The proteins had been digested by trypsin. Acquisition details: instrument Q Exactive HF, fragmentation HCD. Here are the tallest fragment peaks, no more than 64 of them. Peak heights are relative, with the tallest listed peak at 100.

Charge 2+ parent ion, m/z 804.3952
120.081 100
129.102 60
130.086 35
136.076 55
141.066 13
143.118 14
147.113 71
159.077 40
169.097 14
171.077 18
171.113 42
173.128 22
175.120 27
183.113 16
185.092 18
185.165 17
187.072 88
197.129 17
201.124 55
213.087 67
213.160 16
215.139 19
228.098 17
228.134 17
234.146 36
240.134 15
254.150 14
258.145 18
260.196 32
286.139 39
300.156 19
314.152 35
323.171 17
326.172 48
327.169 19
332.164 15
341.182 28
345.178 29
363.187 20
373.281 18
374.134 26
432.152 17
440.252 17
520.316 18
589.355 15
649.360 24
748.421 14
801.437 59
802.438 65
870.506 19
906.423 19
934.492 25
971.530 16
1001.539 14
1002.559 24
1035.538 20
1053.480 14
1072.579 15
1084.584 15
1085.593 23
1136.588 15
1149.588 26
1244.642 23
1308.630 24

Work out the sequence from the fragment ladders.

Precursor neutral mass is 1606.776 Da (m/z 804.3952, charge state 2+).

Reading from the C-terminal end, the y series starts at water plus a proton (19.018):
y1 147.113: +128.095 = K
y2 260.196: +113.083 = L/I
y3 373.281: +113.085 = L/I
y4 520.316: +147.035 = M(+15.99)
y5 649.360: +129.044 = E
y6 748.421: +99.061 = V
y? 934.492: +186.071 = perhaps W, or A + D, or E + G (order unknown)
y? 1035.538: +101.046 = T
y? 1136.588: +101.050 = T
y? 1308.630: +172.042 = perhaps D + G (order unknown)
From the end of the y ladder to the whole peptide (MH+): 299.15 = perhaps L/I + W (order unknown)

Stepping through the b ions from the N-terminus, beginning from a proton (1.007):
b? 187.072: +186.065 = perhaps W, or A + D, or E + G (order unknown)
b? 300.156: +113.084 = L/I

Sequence with mass gaps: [186.065 Da]L[172.042 Da]TT[186.071 Da]VEM[+15.9949]LLK. Leu and Ile weigh the same, so both are written L.

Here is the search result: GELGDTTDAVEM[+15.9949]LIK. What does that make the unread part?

The gap of 186.065 is GE, calculated 186.064.
The gap of 172.042 is GD, calculated 172.048.
The gap of 186.071 is DA, calculated 186.064.
Total: 1606.776 Da calculated, 1606.776 Da from the precursor.

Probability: 99%
Labelled peaks: {"147.113": "y1 +K", "260.196": "y2 +I", "373.281": "y3 +L", "520.316": "y4 +M[+15.9949]", "649.360": "y5 +E", "748.421": "y6 +V", "934.492": "y8 +DA", "1035.538": "y9 +T", "1136.588": "y10 +T", "1308.630": "y12 +GD", "187.072": "b2 +GE", "300.156": "b3 +L", "129.102": "y1-H2O", "130.086": "y1-NH3", "802.438": "y7-NH3", "1244.642": "y12-CH4SO", "159.077": "a2", "286.139": "int. LGD"}
Likely interfering peptide: LGSTVM[+15.9949]SLPDLLESK, 2+, precursor 803.43. Ions: b2 171.113, y2 234.146, b3 258.145, y3 363.187, y5 589.355, y7 801.437